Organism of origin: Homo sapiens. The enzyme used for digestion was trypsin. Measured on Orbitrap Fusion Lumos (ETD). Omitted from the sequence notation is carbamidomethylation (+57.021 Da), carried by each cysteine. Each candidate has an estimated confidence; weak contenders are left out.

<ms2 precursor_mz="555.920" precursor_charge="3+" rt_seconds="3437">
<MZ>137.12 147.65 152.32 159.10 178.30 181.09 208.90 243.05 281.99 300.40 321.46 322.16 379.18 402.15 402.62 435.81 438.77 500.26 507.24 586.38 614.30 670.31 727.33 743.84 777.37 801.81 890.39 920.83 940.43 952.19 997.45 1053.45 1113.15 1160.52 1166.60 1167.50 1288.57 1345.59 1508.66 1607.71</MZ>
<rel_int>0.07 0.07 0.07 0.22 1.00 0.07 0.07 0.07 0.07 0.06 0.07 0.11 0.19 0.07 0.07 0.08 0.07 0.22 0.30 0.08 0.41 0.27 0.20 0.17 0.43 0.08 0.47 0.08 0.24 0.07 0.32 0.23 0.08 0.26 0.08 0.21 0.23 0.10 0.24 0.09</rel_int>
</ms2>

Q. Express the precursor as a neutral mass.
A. That works out to 1664.738 Da: (m/z − 1.00728) × 3.

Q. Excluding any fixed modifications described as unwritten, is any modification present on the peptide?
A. No, there is none to report.

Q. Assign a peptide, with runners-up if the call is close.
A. YYRNYYGYQGYR, very strong, 99%

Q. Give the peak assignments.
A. 159.10 (z1) | 322.16 (z2) | 379.18 (z3) | 507.24 (z4) | 670.31 (z5) | 727.33 (z6) | 890.39 (z7) | 1053.45 (z8) | 1167.50 (z9) | 743.84 (z11 2+) | 500.26 (c3) | 614.30 (c4) | 777.37 (c5) | 940.43 (c6) | 997.45 (c7) | 1160.52 (c8) | 1288.57 (c9) | 1345.59 (c10) | 1508.66 (c11)